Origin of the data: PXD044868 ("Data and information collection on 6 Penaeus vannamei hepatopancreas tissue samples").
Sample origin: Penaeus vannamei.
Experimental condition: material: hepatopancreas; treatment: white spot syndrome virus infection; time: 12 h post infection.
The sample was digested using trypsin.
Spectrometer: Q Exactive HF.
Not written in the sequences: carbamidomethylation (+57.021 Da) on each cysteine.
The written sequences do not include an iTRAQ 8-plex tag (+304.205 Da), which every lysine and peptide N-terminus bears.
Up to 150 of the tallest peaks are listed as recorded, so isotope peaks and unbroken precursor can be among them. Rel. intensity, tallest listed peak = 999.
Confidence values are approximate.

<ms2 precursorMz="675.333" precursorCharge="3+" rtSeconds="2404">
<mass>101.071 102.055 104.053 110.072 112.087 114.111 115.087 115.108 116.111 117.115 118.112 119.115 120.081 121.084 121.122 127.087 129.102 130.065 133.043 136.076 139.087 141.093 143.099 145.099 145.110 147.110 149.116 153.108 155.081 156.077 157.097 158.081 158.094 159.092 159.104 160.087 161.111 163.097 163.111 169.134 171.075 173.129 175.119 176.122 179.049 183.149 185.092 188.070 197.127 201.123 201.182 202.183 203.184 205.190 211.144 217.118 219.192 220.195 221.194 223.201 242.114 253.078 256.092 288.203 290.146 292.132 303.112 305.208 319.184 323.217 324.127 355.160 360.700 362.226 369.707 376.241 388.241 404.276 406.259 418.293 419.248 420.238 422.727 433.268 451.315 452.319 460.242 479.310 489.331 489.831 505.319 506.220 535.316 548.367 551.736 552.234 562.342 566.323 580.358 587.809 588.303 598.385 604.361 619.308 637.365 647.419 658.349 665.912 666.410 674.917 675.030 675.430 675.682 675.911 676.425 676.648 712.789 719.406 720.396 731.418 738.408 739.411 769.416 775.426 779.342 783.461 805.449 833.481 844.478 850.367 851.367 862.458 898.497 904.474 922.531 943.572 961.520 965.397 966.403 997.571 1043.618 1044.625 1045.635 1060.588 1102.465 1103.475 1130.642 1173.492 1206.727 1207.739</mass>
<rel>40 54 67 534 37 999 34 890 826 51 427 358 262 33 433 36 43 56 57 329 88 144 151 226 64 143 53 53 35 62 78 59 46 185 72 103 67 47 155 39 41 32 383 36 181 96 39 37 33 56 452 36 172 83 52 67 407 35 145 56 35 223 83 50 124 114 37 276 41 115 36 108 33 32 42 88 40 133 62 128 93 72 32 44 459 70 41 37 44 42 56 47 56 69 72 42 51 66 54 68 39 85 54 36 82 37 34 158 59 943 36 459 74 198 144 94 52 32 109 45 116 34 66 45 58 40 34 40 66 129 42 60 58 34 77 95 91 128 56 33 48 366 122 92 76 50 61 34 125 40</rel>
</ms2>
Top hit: NFATLAHDACLSEDR, 99%
Chemical formula: C78[13C]7H134N25[15N]O29S
Calculated monoisotopic mass: 2022.9736 Da
Backbone bonds with an ion: 13 of 14
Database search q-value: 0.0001
Assigned peaks: reporter ion (114.111), reporter ion (115.108), reporter ion (116.111), immonium H (110.072), reporter ion (121.122), reporter ion (118.112), y1 (175.119), reporter ion (119.115), y7 (850.367), y8 (965.397), y2 (290.146), b4 (738.408), b4-H2O (720.396), b1 (419.248), b3 (637.365), b6 (922.531), y9 (1102.465), y9++ (551.736), b8++ (587.809), b2 (566.323), y6 (779.342), immonium C(cam) (133.043), y8 iso1 (966.403), immonium E (102.055), reporter ion (117.115), y9 iso1 (1103.475), y4 (506.220), y1-NH3 (158.094), y7 iso1 (851.367), y9++ iso1 (552.234), b5-H2O (833.481), immonium R-NH3 (112.087), y5 (619.308), y1 iso1 (176.122), y10 (1173.492), b4 iso1 (739.411)